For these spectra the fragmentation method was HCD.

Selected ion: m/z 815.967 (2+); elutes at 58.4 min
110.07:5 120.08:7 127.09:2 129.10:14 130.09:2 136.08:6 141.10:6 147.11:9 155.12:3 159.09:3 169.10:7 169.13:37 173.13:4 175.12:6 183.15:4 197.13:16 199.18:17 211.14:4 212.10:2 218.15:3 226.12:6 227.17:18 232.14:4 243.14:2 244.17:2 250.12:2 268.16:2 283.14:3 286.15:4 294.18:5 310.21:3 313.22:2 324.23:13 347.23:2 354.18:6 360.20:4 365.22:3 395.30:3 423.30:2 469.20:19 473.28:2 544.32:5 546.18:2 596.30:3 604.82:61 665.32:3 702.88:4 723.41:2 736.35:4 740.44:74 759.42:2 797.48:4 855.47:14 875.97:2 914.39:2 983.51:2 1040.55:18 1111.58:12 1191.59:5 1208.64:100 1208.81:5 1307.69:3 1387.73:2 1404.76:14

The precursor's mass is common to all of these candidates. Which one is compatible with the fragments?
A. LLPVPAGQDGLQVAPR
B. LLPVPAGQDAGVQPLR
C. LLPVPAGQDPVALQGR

Selected: C, LLPVPAGQDPVALQGR.

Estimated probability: 99%
Identified fragments: 175.12 -> y1; 232.14 -> y2; 360.20 -> y3; 473.28 -> y4; 544.32 -> y5; 740.44 -> y7; 855.47 -> y8; 1040.55 -> y10; 1111.58 -> y11; 1208.64 -> y12; 604.82 -> y12^2+; 1404.76 -> y14; 702.88 -> y14^2+; 759.42 -> y15^2+; 227.17 -> b2; 324.23 -> b3; 423.30 -> b4; 723.41 -> y7-NH3; 596.30 -> y12-NH3^2+; 1387.73 -> y14-NH3; 199.18 -> a2; 395.30 -> a4; 141.10 -> internal-PA-CO; 169.10 -> internal-PA; 169.13 -> internal-PV-CO; 183.15 -> internal-LP-CO; 197.13 -> internal-PV; 211.14 -> internal-LP; 226.12 -> internal-PAG; 268.16 -> internal-VPA; 294.18 -> internal-PVP; 310.21 -> internal-LPV; 354.18 -> internal-PAGQ; 365.22 -> internal-PVPA; 469.20 -> internal-PAGQD